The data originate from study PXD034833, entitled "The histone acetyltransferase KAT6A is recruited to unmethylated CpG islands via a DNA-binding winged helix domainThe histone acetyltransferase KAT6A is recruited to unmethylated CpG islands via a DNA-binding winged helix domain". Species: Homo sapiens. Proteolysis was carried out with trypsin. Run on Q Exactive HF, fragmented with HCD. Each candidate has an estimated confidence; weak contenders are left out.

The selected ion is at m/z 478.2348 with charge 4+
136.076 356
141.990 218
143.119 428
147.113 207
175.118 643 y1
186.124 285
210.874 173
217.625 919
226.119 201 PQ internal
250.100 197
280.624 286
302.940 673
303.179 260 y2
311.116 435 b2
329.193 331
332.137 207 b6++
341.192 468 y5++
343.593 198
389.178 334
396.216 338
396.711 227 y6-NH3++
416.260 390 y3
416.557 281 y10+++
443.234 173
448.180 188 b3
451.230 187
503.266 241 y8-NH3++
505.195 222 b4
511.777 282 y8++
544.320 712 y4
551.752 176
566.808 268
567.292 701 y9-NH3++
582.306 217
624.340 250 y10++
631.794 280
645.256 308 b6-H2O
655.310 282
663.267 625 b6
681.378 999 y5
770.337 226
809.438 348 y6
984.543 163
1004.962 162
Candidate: [+42.0106]-MHHGTGPQNVQHQLQR - firm, 99%
Molecular formula: C79H124N30O24S
Precursor mass error: -1.3 ppm
Explained intensity: 53%
Bond coverage: 11 of 15
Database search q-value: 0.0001
Species: Homo sapiens
Measured neutral mass: 1908.910 Da